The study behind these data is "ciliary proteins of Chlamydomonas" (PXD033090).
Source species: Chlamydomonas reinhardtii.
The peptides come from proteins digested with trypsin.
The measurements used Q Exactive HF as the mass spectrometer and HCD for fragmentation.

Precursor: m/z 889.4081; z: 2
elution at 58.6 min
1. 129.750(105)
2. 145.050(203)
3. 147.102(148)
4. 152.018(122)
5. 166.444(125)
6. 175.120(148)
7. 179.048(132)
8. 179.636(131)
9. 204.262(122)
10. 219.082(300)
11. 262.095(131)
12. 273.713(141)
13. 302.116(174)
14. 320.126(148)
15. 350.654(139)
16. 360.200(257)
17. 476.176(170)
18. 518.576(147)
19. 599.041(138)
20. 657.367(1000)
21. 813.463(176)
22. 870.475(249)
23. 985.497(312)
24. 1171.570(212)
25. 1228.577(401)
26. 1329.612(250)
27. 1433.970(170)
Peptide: SMTETGGEDGGVPSIAGGR
ID confidence: 99%
PTMs: none
Calculated mass: 1776.7948 Da
Backbone bonds with an ion: 10 of 18
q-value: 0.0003
Organism: Chlamydomonas reinhardtii
Neutral mass: 1776.802 Da
Order not shown by the fragments: S1-M2, E4-T5, G7-E8, G11-V12, P13-I15, A16-G18
Marked peaks: 175.120 -> y1+; 219.082 -> b2+; 302.116 -> b3-H2O+; 320.126 -> b3+; 360.200 -> y4+; 657.367 -> y7+; 813.463 -> y9+; 870.475 -> y10+; 985.497 -> y11+; 1171.570 -> y13+; 1228.577 -> y14+